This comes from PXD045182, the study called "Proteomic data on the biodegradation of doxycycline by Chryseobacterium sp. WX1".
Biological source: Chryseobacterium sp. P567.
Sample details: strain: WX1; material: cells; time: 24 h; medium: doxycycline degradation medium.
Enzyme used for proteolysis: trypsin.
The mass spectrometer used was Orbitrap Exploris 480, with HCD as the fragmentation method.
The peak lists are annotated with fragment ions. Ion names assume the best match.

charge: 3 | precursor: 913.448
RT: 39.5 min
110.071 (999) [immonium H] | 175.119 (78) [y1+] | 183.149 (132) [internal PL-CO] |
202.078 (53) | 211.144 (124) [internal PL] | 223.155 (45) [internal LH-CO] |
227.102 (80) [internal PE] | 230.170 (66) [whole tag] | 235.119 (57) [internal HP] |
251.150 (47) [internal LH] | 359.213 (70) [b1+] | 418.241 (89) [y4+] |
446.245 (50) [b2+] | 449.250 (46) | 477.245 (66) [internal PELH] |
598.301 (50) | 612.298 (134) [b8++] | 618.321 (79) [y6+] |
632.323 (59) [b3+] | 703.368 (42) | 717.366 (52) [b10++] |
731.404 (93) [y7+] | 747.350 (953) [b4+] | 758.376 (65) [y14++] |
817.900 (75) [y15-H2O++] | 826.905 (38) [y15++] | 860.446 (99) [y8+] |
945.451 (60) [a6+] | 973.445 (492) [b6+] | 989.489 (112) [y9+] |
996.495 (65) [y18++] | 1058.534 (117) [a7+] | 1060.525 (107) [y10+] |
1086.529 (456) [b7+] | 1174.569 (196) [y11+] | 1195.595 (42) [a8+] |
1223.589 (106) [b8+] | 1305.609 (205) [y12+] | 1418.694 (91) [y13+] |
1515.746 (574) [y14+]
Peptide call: [TMT6plex]-ESWDPELHPLMNAEEIAETAAR (99%)
PTMs: a TMT 6/10/11-plex tag on the N-terminus
Monoisotopic mass: 2737.3220 Da
Explained intensity: 97%
Bonds covered: 17 of 21
Source protein: 7-carboxy-7-deazaguanine synthase (queE, A0A411DP23)
Location: 54-75